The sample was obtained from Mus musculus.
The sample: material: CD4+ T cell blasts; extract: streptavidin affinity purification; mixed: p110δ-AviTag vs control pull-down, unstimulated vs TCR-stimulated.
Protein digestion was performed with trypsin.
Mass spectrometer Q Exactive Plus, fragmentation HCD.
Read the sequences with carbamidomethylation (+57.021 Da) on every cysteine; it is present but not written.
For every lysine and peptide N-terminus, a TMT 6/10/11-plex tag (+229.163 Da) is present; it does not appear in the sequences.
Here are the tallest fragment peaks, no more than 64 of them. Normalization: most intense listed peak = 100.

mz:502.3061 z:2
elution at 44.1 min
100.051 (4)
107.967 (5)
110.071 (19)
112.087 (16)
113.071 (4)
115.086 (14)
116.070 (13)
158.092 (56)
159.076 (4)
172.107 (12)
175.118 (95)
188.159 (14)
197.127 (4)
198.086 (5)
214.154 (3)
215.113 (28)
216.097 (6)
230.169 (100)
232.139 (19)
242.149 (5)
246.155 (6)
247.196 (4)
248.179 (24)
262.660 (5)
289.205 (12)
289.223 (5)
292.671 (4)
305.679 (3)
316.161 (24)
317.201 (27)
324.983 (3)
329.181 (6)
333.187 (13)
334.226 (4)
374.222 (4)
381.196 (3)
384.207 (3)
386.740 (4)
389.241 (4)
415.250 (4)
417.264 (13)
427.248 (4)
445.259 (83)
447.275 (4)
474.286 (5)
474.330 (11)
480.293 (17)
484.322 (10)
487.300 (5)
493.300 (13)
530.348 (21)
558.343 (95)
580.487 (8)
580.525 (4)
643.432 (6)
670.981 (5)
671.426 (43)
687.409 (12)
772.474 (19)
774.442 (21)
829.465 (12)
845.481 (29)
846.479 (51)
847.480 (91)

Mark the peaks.
y1 175.118, y2 232.139, y3 333.187, y6 687.409, b1 317.201, b2 445.259, b3 558.343, b4 671.426, b5 772.474, y1-NH3 158.092, y2-NH3 215.113, y3-NH3 316.161, b2-H2O 427.248, a1 289.205, a2 417.264, a3 530.348, a4 643.432, precursor-H2O++ 493.300, TG internal 159.076, QL-CO internal 214.154, QL internal 242.149, imm(R-NH3) 112.087, tag ion 230.169

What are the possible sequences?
{"SQLLTGR": "very likely, 95%"}

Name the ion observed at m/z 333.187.
Ion y3 is the peak at m/z 333.187: the last 3 residues (TGR), charge 1+.

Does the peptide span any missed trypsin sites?
Zero.